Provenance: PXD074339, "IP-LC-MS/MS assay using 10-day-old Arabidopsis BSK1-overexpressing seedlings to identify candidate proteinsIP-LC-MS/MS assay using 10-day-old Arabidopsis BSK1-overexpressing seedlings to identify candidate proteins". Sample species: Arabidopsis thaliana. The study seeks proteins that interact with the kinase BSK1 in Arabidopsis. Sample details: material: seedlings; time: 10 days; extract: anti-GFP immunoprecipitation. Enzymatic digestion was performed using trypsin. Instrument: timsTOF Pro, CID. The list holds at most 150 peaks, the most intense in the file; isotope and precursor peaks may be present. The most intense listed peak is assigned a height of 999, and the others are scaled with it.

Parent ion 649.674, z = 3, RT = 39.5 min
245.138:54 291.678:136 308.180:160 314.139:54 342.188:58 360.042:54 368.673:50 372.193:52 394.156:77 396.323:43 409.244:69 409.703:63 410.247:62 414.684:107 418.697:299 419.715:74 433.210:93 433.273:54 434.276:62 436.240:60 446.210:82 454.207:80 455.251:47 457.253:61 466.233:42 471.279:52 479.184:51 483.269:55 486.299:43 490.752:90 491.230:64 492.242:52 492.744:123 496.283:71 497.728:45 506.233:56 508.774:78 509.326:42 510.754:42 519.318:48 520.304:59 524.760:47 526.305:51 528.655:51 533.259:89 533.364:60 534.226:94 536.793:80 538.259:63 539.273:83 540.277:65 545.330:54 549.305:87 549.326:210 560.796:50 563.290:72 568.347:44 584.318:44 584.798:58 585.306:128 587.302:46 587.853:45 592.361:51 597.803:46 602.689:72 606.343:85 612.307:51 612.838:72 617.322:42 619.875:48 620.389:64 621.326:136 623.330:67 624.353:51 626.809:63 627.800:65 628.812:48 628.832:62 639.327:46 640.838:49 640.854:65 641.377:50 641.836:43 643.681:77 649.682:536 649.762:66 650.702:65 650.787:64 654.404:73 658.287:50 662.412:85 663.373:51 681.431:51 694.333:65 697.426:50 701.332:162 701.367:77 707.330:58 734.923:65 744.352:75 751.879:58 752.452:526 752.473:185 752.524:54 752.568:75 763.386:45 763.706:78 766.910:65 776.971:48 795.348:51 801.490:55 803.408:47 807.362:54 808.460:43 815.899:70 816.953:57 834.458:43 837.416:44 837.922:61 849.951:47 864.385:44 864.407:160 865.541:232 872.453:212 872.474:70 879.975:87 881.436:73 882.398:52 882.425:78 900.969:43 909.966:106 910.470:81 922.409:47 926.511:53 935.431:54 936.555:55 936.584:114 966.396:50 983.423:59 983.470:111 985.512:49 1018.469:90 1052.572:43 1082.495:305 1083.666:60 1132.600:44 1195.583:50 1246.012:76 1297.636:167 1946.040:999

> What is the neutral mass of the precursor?
1946.000 Da, where the mass equals 3 times (m/z − 1.00728).

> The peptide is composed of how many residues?
Number of residues: 17.

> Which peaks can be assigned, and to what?
m/z 291.678: y5(2+)
m/z 752.452: y7 +GL
m/z 865.541: y8 +L
m/z 433.273: y8(2+)
m/z 936.555: y9 +A
m/z 457.253: b4
m/z 701.332: b6 +DE
m/z 864.385: b7 +Y
m/z 506.233: b8(2+) +F
m/z 1082.495: b9 +A
m/z 1195.583: b10 +L
m/z 626.809: b11(2+) +G
m/z 751.879: b13(2+) +LH
m/z 815.899: b14(2+) +Q
m/z 872.453: b15(2+) +I
m/z 900.969: b16(2+) +G
m/z 497.728: b8-NH3(2+)
m/z 643.681: precursor-H2O(3+)
m/z 649.682: precursor(3+)

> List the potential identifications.
ATQRDEYFALGLHQIGK - 0.99

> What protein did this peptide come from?
Kinase family with ARM repeat domain-containing protein (CTEXP, F4II29), residues 123 to 139; number of other genes with the same peptide: 2.

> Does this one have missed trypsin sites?
1: after R4.

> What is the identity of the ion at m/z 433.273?
The peak at m/z 433.273 is y8(2+): the last 8 residues (LGLHQIGK), charge 2+.